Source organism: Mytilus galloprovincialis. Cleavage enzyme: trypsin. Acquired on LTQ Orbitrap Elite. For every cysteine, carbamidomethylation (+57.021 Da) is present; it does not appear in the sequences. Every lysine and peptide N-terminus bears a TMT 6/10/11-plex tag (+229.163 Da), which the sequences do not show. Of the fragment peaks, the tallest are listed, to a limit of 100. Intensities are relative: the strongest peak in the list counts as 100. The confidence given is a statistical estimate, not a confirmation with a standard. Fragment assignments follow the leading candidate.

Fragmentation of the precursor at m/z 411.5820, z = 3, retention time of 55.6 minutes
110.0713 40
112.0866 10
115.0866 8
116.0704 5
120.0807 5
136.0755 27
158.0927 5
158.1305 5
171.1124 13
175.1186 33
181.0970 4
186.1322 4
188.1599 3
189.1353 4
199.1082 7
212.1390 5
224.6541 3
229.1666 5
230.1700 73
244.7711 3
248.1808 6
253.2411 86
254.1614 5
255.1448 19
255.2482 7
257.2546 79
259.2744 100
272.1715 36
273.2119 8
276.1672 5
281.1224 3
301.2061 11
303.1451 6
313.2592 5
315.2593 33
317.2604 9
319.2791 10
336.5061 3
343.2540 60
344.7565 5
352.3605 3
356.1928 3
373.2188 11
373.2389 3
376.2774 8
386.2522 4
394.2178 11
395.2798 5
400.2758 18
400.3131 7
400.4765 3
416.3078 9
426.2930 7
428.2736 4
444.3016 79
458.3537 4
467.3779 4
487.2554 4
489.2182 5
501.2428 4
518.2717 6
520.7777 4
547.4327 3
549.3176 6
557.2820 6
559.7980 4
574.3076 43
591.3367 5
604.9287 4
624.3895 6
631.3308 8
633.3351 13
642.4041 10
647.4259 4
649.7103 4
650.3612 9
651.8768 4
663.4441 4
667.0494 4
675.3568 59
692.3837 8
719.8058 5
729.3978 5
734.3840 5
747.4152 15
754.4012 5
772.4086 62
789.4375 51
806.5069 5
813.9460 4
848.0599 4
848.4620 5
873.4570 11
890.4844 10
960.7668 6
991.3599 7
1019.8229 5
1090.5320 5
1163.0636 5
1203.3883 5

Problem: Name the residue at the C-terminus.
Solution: It is arginine (R).

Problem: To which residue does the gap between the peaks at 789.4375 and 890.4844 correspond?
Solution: The residue mass of threonine (T) is 101.0477, which matches the gap of 101.0469.

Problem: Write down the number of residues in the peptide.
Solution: A total of 8 residues.

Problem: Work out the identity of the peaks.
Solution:
444.3016  b2
230.1700  tag ion
772.4086  y6-NH3
343.2540  b1
675.3568  y5-NH3
789.4375  y6
574.3076  y4-NH3
272.1715  y2
315.2593  a1
175.1186  y1
136.0755  imm Y
255.1448  y2-NH3
171.1124  internal TP-CO
873.4570  y7-NH3
112.0866  imm R-NH3
890.4844  y7
642.4041  b4
416.3078  a2
692.3837  y5
199.1082  internal TP
426.2930  b2-H2O
518.2717  internal PTYR
624.3895  b4-H2O
158.0927  y1-NH3
254.1614  y2-H2O
591.3367  y4
428.2736  y3
181.0970  internal TP-H2O

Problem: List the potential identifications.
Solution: LTPTYRPR
Confidence in the match: near certain, 99%

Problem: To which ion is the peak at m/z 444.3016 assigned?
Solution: m/z 444.3016 represents b2, namely the first 2 residues (LT), charge 1+.